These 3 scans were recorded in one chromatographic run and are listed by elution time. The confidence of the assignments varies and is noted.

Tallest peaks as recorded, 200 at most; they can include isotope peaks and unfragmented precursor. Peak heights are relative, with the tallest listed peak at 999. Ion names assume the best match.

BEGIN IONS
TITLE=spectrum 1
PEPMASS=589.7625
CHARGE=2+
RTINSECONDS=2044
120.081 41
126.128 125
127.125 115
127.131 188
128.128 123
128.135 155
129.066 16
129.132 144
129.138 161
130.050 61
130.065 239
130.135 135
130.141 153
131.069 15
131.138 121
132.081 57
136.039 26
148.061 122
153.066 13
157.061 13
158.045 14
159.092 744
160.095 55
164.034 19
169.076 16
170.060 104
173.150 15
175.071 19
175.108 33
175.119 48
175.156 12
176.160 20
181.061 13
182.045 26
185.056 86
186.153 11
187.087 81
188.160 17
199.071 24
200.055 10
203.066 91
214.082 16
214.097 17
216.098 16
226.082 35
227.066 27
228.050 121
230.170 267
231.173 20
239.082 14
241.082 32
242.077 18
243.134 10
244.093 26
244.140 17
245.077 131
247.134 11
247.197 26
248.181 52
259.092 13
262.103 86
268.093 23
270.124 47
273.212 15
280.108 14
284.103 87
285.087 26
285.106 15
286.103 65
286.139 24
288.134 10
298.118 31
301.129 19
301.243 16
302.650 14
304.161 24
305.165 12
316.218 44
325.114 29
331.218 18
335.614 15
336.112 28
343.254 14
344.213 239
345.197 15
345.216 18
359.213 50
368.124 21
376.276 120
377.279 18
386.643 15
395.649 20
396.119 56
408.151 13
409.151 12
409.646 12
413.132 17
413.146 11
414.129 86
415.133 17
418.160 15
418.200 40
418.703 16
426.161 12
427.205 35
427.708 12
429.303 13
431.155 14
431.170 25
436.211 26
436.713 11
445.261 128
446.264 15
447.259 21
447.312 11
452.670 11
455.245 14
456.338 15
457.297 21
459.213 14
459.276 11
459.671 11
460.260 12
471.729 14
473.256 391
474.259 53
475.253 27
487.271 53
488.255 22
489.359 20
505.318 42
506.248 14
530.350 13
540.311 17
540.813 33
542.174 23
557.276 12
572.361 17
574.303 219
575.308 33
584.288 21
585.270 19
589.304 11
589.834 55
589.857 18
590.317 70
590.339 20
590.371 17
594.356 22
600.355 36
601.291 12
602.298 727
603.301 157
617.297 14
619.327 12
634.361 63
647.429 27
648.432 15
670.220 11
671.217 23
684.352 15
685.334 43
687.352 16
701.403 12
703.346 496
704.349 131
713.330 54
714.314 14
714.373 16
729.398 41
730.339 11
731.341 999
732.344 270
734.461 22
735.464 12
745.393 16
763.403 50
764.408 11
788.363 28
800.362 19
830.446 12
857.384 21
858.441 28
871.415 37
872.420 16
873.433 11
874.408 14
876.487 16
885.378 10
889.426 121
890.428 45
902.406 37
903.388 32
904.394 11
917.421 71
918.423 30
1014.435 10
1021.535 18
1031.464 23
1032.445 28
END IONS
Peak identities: 148.061 -> y1 +E, 262.103 -> y2 +N, 344.213 -> b1 +(tmt)-N, 473.256 -> b2 +E, 602.298 -> b3 +E, 731.341 -> b4 +E, 917.421 -> b5 +W, 1031.464 -> b6 +N, 130.050 -> y1-H2O, 244.093 -> y2-H2O, 245.077 -> y2-NH3, 431.155 -> y3-NH3, 455.245 -> b2-H2O, 584.288 -> b3-H2O, 585.270 -> b3-NH3, 713.330 -> b4-H2O, 714.314 -> b4-NH3, 1014.435 -> b6-NH3, 316.218 -> a1, 445.261 -> a2, 574.303 -> a3, 703.346 -> a4, 889.426 -> a5, 241.082 -> EE-H2O internal, 259.092 -> EE internal, 301.129 -> WN internal, 159.092 -> W immonium, 230.170 -> whole tag, 126.128 -> tag reporter, 127.125 -> tag reporter, 127.131 -> tag reporter, 128.128 -> tag reporter, 128.135 -> tag reporter, 129.132 -> tag reporter, 129.138 -> tag reporter, 130.135 -> tag reporter, 130.141 -> tag reporter, 131.138 -> tag reporter, 160.095 -> W immonium isotope, 231.173 -> whole tag isotope, 345.216 -> b1 isotope, 446.264 -> a2 isotope, 474.259 -> b2 isotope, 575.308 -> a3 isotope, 603.301 -> b3 isotope, 704.349 -> a4 isotope, 732.344 -> b4 isotope, 890.428 -> a5 isotope, 918.423 -> b5 isotope
Proposed sequence: (tmt)-NEEEWNE
P(correct): 75%

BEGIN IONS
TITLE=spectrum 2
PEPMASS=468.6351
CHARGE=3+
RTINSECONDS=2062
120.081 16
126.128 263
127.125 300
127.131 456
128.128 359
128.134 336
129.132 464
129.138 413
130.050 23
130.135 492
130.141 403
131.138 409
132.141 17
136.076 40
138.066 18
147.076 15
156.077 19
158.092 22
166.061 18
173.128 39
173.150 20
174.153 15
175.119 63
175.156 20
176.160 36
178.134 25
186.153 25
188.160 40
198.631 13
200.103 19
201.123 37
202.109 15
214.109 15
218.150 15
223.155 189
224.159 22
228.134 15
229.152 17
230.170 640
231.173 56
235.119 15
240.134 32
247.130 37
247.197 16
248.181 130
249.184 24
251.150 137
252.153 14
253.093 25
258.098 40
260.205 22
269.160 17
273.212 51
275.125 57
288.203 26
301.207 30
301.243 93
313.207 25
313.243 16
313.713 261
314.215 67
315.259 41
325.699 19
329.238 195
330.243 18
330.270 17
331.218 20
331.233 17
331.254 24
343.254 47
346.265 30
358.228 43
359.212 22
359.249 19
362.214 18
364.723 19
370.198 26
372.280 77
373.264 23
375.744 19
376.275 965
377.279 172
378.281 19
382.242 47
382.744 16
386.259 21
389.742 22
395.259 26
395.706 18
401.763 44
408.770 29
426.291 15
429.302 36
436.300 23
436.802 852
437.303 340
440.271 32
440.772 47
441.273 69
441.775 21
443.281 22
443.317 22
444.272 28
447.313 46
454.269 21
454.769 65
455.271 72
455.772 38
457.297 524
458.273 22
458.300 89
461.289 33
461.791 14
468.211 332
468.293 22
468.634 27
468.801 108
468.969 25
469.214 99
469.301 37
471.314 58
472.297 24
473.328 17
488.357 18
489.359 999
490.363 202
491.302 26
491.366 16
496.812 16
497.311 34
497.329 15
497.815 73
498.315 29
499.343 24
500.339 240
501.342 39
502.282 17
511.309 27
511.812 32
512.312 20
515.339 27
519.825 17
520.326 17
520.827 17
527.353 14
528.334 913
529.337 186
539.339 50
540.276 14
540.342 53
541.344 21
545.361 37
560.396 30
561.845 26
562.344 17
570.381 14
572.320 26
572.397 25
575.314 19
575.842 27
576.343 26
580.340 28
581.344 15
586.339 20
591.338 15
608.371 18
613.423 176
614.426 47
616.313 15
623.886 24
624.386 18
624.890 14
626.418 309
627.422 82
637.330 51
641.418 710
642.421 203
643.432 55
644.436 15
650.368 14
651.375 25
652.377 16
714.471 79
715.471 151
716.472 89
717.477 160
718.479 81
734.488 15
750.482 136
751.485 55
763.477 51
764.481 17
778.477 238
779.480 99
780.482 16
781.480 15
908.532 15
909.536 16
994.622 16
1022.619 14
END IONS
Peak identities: 376.275 -> y1 +K(tmt), 489.359 -> y2 +L, 626.418 -> y3 +H, 313.713 -> y3^2, 763.477 -> y4 +H, 382.242 -> y4^2, 329.238 -> b1 +(tmt)-V, 457.297 -> b2 +Q, 528.334 -> b3 +A, 641.418 -> b4 +L, 778.477 -> b5 +H, 389.742 -> b5^2, 458.273 -> b6^2 +H, 359.249 -> y1-NH3, 440.271 -> b2-NH3, 511.309 -> b3-NH3, 301.243 -> a1, 429.302 -> a2, 500.339 -> a3, 613.423 -> a4, 750.482 -> a5, 468.634 -> parent^3, 200.103 -> QA internal, 223.155 -> LH-CO internal, 247.130 -> HH-CO internal, 251.150 -> LH internal, 275.125 -> HH internal, 230.170 -> whole tag, 126.128 -> tag reporter, 127.125 -> tag reporter, 127.131 -> tag reporter, 128.128 -> tag reporter, 128.134 -> tag reporter, 129.132 -> tag reporter, 129.138 -> tag reporter, 130.135 -> tag reporter, 130.141 -> tag reporter, 131.138 -> tag reporter, 132.141 -> tag reporter isotope, 224.159 -> LH-CO internal isotope, 231.173 -> whole tag isotope, 252.153 -> LH internal isotope, 314.215 -> y3^2 isotope, 330.243 -> b1 isotope, 377.279 -> y1 isotope, 378.281 -> y1 2nd isotope, 382.744 -> y4^2 isotope, 458.300 -> b2 isotope, 468.969 -> parent^3 isotope, 469.301 -> parent^3 2nd isotope, 490.363 -> y2 isotope, 491.366 -> y2 2nd isotope, 501.342 -> a3 isotope, 529.337 -> b3 isotope, 614.426 -> a4 isotope, 627.422 -> y3 isotope, 642.421 -> b4 isotope, 751.485 -> a5 isotope, 764.481 -> y4 isotope, 779.480 -> b5 isotope, 780.482 -> b5 2nd isotope, 781.480 -> b5 3rd isotope
Proposed sequence: (tmt)-VQALHHLK(tmt)
P(correct): 95%
Monoisotopic mass: 1402.8814 Da
Precursor error: +1.4 ppm
Protein's organism: Drosophila melanogaster

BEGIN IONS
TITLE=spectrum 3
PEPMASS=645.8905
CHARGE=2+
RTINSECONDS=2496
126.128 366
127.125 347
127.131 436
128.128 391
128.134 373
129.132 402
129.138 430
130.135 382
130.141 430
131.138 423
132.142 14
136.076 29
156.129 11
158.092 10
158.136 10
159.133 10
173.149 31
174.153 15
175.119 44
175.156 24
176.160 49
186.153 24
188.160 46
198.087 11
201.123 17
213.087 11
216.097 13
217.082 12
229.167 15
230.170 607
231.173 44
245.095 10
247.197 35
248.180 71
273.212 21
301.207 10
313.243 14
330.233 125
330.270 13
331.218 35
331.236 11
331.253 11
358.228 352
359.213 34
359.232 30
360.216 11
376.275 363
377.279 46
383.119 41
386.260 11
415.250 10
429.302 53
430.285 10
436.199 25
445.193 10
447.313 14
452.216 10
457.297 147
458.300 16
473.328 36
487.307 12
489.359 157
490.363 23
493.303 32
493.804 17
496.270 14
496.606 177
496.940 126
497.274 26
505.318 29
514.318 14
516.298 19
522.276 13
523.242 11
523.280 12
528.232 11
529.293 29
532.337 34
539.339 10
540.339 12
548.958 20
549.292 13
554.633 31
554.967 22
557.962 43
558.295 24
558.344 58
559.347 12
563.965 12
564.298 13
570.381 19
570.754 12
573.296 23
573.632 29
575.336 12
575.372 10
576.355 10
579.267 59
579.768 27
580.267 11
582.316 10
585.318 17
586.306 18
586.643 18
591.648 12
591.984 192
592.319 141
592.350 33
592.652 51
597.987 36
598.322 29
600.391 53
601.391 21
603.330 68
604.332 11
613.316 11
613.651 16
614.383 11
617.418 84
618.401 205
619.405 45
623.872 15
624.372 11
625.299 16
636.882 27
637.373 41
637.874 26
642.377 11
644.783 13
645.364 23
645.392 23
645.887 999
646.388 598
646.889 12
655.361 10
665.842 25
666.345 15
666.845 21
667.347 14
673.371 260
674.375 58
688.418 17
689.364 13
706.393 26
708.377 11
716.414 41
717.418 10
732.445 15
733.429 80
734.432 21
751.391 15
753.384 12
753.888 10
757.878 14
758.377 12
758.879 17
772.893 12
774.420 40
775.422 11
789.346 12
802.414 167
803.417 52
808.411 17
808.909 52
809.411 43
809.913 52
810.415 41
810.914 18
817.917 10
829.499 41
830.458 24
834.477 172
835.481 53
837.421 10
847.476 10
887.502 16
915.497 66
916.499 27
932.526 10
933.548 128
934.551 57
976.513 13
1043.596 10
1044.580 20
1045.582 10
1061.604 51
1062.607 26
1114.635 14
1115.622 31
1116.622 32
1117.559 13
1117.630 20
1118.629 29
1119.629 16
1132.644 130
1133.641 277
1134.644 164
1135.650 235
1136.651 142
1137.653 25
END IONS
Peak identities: 376.275 -> y1 +K(tmt), 489.359 -> y2 +L, 618.401 -> y3 +E, 733.429 -> y4 +D, 834.477 -> y5 +T, 933.548 -> y6 +V, 358.228 -> b1 +(tmt)-Q, 457.297 -> b2 +V, 558.344 -> b3 +T, 673.371 -> b4 +D, 802.414 -> b5 +E, 915.497 -> b6 +L, 600.391 -> y3-H2O, 540.339 -> b3-H2O, 655.361 -> b4-H2O, 330.233 -> a1, 429.302 -> a2, 774.420 -> a5, 887.502 -> a6, 636.882 -> parent-H2O^2, 637.373 -> parent-NH3^2, 645.887 -> parent^2, 445.193 -> VTDE internal, 230.170 -> whole tag, 126.128 -> tag reporter, 127.125 -> tag reporter, 127.131 -> tag reporter, 128.128 -> tag reporter, 128.134 -> tag reporter, 129.132 -> tag reporter, 129.138 -> tag reporter, 130.135 -> tag reporter, 130.141 -> tag reporter, 131.138 -> tag reporter, 132.142 -> tag reporter isotope, 231.173 -> whole tag isotope, 331.236 -> a1 isotope, 359.232 -> b1 isotope, 377.279 -> y1 isotope, 458.300 -> b2 isotope, 490.363 -> y2 isotope, 559.347 -> b3 isotope, 601.391 -> y3-H2O isotope, 619.405 -> y3 isotope, 637.874 -> parent-NH3^2 isotope, 646.388 -> parent^2 isotope, 646.889 -> parent^2 2nd isotope, 674.375 -> b4 isotope, 734.432 -> y4 isotope, 775.422 -> a5 isotope, 803.417 -> b5 isotope, 835.481 -> y5 isotope, 916.499 -> b6 isotope, 934.551 -> y6 isotope
Proposed sequence: (tmt)-QVTDELK(tmt)
P(correct): 90%
Monoisotopic mass: 1289.7597 Da
Precursor error: +5.3 ppm
Protein's organism: Drosophila melanogaster

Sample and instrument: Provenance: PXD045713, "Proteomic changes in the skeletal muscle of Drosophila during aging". Taxonomy: Drosophila melanogaster. The sample: run type: fraction series; strain: w1118; material: thorax (skeletal muscle), male; mixed conditions: age 1 week and 8 weeks; fraction: 8. Peptides were generated by digestion with trypsin. Instrument and fragmentation method: Orbitrap Fusion, HCD.